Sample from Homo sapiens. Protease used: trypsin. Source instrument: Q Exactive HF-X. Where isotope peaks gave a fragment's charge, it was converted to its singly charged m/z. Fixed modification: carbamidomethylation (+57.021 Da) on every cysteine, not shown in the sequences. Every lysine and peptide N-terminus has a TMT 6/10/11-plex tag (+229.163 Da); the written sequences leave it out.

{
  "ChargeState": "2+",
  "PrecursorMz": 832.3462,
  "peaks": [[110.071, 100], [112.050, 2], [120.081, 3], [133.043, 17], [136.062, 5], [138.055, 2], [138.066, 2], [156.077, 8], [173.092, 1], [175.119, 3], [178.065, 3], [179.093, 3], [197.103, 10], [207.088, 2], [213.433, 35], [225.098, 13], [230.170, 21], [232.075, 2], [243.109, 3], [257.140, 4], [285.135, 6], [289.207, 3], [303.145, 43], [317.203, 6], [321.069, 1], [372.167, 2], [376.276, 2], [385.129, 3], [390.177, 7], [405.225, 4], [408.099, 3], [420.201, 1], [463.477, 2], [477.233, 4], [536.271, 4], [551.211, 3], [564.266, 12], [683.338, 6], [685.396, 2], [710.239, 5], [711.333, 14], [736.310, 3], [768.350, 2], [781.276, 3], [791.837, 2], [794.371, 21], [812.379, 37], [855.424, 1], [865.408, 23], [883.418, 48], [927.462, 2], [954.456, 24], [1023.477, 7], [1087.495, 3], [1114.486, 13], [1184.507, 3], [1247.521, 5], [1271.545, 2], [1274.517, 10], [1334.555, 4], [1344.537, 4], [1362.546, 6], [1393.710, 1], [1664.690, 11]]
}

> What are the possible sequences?
1. SCSFTAACCSHF, probability 0.99

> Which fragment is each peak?
Imm-H 110.071 | Imm-F 120.081 | Imm-C(cam) 133.043 | int(TA) 173.092 | int(SH-CO) 197.103 | int(SH-H2O) 207.088 | int(SH) 225.098 | intact tag 230.170 | int(AC) 232.075 | y2-H2O 285.135 | a1 289.207 | y2 303.145 | b1 317.203 | int(CC) 321.069 | y3-H2O 372.167 | int(CSH) 385.129 | y3 390.177 | int(CCS) 408.099 | b2 477.233 | a3 536.271 | b3 564.266 | a4 683.338 | y5 710.239 | b4 711.333 | y6 781.276 | b5-H2O 794.371 | b5 812.379 | a6 855.424 | b6-H2O 865.408 | b6 883.418 | b7 954.456 | b8 1114.486 | b9 1274.517

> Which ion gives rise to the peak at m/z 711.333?
m/z 711.333 is assigned as b4, that is, the first 4 residues (SCSF), charge 1+.